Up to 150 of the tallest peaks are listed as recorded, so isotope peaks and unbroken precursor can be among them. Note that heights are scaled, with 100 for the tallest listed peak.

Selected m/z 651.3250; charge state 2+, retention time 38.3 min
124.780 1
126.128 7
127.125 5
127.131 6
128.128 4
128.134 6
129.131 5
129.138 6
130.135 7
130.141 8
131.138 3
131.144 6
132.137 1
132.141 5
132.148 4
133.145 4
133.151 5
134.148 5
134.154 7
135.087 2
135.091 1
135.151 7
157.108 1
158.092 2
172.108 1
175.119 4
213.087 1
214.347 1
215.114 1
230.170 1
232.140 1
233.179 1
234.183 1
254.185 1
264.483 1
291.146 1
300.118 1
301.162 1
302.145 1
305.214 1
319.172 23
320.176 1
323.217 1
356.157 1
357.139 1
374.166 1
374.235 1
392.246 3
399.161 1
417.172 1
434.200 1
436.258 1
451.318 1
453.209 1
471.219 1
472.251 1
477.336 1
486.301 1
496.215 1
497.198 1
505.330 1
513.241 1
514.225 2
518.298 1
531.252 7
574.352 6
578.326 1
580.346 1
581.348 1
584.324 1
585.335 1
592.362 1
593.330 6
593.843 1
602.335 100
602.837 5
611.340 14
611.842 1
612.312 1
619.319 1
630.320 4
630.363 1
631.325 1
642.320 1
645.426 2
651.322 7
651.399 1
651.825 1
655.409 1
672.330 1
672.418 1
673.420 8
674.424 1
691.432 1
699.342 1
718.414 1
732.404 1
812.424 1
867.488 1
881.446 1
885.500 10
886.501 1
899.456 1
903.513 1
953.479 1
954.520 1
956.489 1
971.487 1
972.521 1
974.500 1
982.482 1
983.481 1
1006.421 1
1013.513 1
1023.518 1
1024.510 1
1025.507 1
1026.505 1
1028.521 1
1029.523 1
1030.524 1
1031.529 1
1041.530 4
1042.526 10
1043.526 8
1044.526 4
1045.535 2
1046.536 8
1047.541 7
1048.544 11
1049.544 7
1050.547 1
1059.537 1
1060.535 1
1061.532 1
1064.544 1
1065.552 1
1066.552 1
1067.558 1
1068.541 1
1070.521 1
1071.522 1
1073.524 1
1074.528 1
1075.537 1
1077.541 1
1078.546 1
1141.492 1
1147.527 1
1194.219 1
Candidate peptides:
  (tmtpro)-SLS(ph)VPDSGR (prob. 0.99)
Modifications: a TMTpro tag on the N-terminus and phosphorylation on S3; Precursor error: +0.4 ppm; Matched intensity: 70%; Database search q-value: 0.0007; Source protein: GRB10-interacting GYF protein 1 (GIGYF1, O75420); Location: 636-644; Order not shown by the fragments: none
Peak identities: y1 175.119; y2 232.140; y3 319.172; y4 434.200; y5 531.252; y6 630.320; y7++ 399.161; b1 392.246; b2 505.330; b3 672.330; b6 983.481; y1-H2O 157.108; y1-NH3 158.092; y2-NH3 215.114; y3-H2O 301.162; y3-NH3 302.145; y4-NH3 417.172; y5-H2O 513.241; y5-NH3 514.225; y6-H2O 612.312; y7-H3PO4 699.342; y8-H3PO4 812.424; b3-H3PO4 574.352; b4-H3PO4 673.420; b6-H3PO4 885.500; a2 477.336; precursor-H3PO4++ 602.335; precursor-H2O++ 642.320; precursor++ 651.322; int PD 213.087; int PDS 300.118; int PDSG 357.139; tag ion 305.214; reporter ion 126.128; reporter ion 127.125; reporter ion 127.131; reporter ion 128.128; reporter ion 128.134; reporter ion 129.131; reporter ion 129.138; reporter ion 130.135; reporter ion 130.141; reporter ion 131.138; reporter ion 131.144; reporter ion 132.137; reporter ion 132.141; reporter ion 132.148; reporter ion 133.145; reporter ion 133.151; reporter ion 134.148; reporter ion 134.154; reporter ion 135.151; y3 13C 320.176; precursor-H3PO4++ 13C 602.837; y6 13C 631.325; precursor++ 13C 651.825; b4-H3PO4 13C 674.424; b6-H3PO4 13C 886.501

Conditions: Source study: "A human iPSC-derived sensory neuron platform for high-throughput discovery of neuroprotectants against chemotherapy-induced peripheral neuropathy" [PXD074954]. Sample origin: Homo sapiens. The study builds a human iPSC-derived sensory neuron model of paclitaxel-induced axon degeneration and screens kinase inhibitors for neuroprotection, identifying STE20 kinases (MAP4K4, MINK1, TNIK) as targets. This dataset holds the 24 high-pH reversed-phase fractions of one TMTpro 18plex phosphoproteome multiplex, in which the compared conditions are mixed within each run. Experimental condition: run type: fraction series; extract: Fe-NTA phosphopeptide enrichment; fraction: 11. The proteins had been digested by trypsin. These are HCD spectra acquired on Orbitrap Ascend.